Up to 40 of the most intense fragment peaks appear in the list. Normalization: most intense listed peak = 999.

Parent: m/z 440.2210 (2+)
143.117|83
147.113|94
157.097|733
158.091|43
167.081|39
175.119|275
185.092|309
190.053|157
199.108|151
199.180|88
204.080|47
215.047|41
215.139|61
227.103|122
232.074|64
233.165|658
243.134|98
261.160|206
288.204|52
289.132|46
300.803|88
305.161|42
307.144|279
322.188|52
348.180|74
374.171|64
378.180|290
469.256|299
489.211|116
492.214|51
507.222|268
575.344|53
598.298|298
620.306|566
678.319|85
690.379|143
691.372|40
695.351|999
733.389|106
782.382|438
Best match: PSPEFFR, probability 99%
Formula: C42H58N10O11
Calculated mass: 878.4287 Da
Bonds covered: 6 of 6
Observed mass: 878.427 Da
Peaks accounted for:
* 157.097 = a_2
* 158.091 = y_1-NH3
* 167.081 = b_2-H2O
* 175.119 = y_1
* 185.092 = b_2
* 199.108 = int PE-CO
* 227.103 = int PE
* 305.161 = y_2-NH3
* 322.188 = y_2
* 348.180 = y_5^2+
* 374.171 = int PEF
* 469.256 = y_3
* 598.298 = y_4
* 678.319 = y_5-NH3
* 695.351 = y_5
* 782.382 = y_6

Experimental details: Sample: Rattus norvegicus. Sample conditions: strain: Sprague-Dawley; material: liver; treatment: none (standard diet alone); dose: 0 mg/kg body weight; medium: standard diet; time: 12 weeks. The digesting enzyme was trypsin. Instrument: Q Exactive; fragmentation: HCD.